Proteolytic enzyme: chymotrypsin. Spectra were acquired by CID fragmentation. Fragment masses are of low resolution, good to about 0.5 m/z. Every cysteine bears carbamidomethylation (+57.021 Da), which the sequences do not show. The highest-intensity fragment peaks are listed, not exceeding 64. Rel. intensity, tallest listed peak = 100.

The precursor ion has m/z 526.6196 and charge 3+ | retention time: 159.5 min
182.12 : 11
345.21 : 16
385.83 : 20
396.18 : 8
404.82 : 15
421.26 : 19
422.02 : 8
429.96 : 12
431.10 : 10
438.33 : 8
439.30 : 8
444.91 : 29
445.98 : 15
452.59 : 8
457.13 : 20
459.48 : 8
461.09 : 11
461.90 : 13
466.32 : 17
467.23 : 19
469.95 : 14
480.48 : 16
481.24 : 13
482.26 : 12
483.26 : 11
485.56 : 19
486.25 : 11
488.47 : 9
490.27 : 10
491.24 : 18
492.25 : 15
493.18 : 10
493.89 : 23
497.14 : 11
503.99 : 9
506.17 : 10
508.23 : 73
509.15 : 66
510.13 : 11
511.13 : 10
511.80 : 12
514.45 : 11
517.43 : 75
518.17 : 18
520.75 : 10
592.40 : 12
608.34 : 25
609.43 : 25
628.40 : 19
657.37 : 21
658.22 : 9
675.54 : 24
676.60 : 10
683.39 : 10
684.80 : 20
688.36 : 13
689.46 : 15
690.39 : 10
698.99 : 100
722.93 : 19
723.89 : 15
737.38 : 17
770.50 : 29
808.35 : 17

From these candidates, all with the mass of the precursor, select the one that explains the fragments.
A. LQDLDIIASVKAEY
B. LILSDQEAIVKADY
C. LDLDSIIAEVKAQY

The answer is C.

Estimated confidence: near certain, 99%
Fragment matches: 182.12 y1; 385.83 b7^2+; 404.82 y7^2+; 421.26 b8^2+; 457.13 b4; 517.43 y9^2+; 608.34 y5; 657.37 b6; 658.22 b6 isotope; 675.54 y12^2+; 698.99 b13^2+; 737.38 y6; 770.50 b7; 808.35 y7